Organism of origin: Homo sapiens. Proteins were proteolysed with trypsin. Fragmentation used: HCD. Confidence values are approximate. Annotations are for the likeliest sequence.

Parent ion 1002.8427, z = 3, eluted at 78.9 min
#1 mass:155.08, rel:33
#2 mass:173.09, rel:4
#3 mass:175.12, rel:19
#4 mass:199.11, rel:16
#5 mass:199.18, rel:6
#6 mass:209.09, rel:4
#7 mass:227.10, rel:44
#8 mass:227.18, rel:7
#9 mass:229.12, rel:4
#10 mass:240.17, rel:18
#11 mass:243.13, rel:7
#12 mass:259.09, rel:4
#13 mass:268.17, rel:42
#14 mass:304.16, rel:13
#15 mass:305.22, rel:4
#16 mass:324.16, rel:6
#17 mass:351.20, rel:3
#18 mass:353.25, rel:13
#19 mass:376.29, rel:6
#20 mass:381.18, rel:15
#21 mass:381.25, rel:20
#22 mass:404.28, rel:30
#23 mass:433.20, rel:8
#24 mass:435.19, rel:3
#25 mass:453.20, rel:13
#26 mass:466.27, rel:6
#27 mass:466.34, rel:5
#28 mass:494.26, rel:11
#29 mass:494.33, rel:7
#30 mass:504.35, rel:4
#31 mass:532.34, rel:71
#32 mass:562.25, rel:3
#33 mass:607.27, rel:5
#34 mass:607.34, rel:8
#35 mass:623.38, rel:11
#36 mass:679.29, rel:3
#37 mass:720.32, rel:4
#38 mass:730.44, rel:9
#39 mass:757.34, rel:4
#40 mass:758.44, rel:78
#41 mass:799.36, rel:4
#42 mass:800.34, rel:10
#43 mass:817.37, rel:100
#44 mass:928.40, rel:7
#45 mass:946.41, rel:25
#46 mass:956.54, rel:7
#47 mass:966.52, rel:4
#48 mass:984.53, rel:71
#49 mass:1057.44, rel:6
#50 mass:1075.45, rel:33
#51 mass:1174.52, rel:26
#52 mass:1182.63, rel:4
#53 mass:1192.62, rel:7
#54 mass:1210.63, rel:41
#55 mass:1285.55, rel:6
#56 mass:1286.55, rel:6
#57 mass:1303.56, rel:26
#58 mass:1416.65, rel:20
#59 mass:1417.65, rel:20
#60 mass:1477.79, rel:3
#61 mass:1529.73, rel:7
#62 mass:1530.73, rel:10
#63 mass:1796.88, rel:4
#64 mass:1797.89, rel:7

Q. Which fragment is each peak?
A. 155.08 [internal PG], 175.12 [y1], 199.11 [internal PE-CO], 199.18 [internal LL-CO], 209.09 [internal PE-H2O], 227.10 [internal PE], 227.18 [internal LL], 229.12 [internal EV], 243.13 [internal LE], 259.09 [internal EE], 268.17 [internal PGL], 304.16 [y2], 305.22 [whole tag], 324.16 [internal PEP], 376.29 [a1], 381.18 [internal PEPG], 381.25 [internal PGLL], 404.28 [b1], 433.20 [y3], 453.20 [internal PEPE], 494.26 [internal PEPGL], 494.33 [internal PGLLL], 504.35 [a2], 532.34 [b2], 562.25 [y4], 607.27 [internal PEPEPG], 607.34 [internal PEPGLL], 623.38 [internal PGLLLE], 679.29 [internal PEPEPE], 720.32 [y6], 730.44 [a4], 758.44 [b4], 799.36 [y7-H2O], 800.34 [y7-NH3], 817.37 [y7], 928.40 [y8-H2O], 946.41 [y8], 956.54 [a6], 966.52 [b6-H2O], 984.53 [b6], 1057.44 [y9-H2O], 1075.45 [y9], 1174.52 [y10], 1182.63 [a8], 1192.62 [b8-H2O], 1210.63 [b8], 1285.55 [y11-H2O], 1286.55 [y11-H2O+i], 1303.56 [y11], 1416.65 [y12], 1417.65 [y12+i], 1477.79 [b11], 1529.73 [y13], 1530.73 [y13+i], 1796.88 [y16], 1797.89 [y16+i]

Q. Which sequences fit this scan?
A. (tmtpro)-VQPEPEPEPGLLLEVEEPGTEEER (prob. 0.99)

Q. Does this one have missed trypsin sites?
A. Missed cleavages: none.

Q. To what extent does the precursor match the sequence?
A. m/z calculated: 1002.8420. Resulting error: +0.7 ppm.